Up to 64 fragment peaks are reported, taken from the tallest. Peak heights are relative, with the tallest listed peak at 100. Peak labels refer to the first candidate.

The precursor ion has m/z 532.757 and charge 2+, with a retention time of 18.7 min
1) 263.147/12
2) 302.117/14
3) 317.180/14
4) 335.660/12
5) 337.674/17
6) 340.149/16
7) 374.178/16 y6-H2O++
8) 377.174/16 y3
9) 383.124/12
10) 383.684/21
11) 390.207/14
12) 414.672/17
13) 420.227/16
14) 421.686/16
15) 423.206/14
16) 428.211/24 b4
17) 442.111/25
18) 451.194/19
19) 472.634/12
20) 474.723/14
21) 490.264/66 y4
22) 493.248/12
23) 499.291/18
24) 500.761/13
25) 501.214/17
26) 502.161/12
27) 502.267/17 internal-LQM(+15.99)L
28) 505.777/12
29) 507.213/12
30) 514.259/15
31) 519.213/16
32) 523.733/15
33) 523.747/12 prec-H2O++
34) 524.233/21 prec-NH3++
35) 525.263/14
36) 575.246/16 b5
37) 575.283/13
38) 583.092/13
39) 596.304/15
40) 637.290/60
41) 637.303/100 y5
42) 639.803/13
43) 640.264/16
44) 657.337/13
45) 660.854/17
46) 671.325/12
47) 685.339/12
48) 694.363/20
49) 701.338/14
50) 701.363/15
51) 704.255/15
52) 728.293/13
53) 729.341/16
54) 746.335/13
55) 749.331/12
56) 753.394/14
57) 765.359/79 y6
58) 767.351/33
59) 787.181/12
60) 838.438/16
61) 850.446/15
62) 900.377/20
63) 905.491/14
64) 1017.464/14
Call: GELQM(+15.99)LDSR
P(correct): 0.99
Formula: C42H73N13O17S; Calculated mass: 1063.4968 Da; Explained intensity: 30%; Bond coverage: 4 of 8; Protein match: Single-stranded DNA-binding protein (ssb, P0C118); Protein positions: 109-117; Stretches of unproven order: G1-L3, D7-R9

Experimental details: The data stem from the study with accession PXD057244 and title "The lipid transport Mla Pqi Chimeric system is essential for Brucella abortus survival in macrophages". In terms of species, the sample is from Brucella abortus. Sample conditions: material: cell lysate; extract: Strep-tag affinity pull-down of MpcA (MagStrep XT beads). Proteins were proteolysed with trypsin. Spectra from timsTOF Pro.